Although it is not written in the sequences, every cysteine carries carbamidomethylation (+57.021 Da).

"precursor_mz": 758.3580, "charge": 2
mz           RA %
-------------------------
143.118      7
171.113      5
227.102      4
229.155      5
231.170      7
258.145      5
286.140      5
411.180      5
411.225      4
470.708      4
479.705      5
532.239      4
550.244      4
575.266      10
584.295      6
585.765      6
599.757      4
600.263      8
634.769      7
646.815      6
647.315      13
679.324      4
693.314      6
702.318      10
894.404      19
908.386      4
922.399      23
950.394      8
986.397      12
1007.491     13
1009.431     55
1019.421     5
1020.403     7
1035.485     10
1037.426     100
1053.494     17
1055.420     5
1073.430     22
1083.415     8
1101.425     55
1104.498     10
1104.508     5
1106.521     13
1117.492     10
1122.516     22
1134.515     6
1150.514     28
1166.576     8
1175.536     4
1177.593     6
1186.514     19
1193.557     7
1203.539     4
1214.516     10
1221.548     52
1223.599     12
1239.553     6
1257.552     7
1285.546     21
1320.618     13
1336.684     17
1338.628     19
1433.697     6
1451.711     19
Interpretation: DGILGM[+15.9949]AYPEIAVL with a calcium ion in place of two protons (+37.947 Da); the site is not settled - 40%; none of these - 60%
Observed mass: 1514.701 Da
Explained peaks: y2 = 231.170, a3 = 258.145, b3 = 286.140, b10-CH4SO = 1037.426, y10-CH4SO = 1053.494, a10 = 1073.430, b10-H2O = 1083.415, b10 = 1101.425, y10 = 1117.492, b11-CH4SO = 1150.514, y11-CH4SO = 1166.576, a11 = 1186.514, b11 = 1214.516, b12-CH4SO = 1221.548, a12 = 1257.552, b12 = 1285.546, b13-CH4SO = 1320.618, y13-CH4SO = 1336.684

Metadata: The sample analysed here came from Caenorhabditis elegans. Proteins were cut into peptides with chymotrypsin.